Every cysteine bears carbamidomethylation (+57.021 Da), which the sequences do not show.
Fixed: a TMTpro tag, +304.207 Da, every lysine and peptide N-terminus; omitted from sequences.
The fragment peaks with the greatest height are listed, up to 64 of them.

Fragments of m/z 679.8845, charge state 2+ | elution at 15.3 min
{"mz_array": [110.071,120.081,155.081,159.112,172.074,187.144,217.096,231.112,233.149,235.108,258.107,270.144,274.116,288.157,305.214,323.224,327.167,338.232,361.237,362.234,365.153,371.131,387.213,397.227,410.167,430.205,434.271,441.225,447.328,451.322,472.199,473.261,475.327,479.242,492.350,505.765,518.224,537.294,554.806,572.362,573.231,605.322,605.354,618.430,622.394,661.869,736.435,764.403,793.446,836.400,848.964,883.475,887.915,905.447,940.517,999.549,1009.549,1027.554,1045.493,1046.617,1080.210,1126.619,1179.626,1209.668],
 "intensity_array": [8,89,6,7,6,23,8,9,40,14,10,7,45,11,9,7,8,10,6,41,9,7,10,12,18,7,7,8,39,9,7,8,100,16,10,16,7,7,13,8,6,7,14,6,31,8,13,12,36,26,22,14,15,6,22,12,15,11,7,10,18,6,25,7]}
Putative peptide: GIFNGFSVTL, probability 99%
Modified residues: only the fixed ones | Explained intensity: 49% | Backbone bonds with an ion: 8 of 9 | From protein: Solute carrier family 25 member 3 (SLC25A3, Q00325) | Cleavage: one end was not made by the enzyme | Order not fixed by the main ion series: T9-L10
What each peak is: 120.081 = immonium F, 217.096 = internal FS-H2O, 233.149 = y2, 235.108 = internal FS, 270.144 = internal SVT-H2O, 288.157 = internal SVT, 305.214 = whole tag, 362.234 = b1, 447.328 = a2, 475.327 = b2, 605.322 = y6-H2O, 622.394 = b3, 736.435 = b4, 793.446 = b5, 940.517 = b6, 1009.549 = b7-H2O, 1027.554 = b7, 1126.619 = b8, 1209.668 = b9-H2O

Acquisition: Derived from Homo sapiens. Sample details: run type: fraction series; material: spinal cord tissue; extract: high-pH reversed-phase peptide fraction; fraction: 24. Proteins were subjected to digestion with trypsin. Mass spectrometer Orbitrap Astral, fragmentation HCD.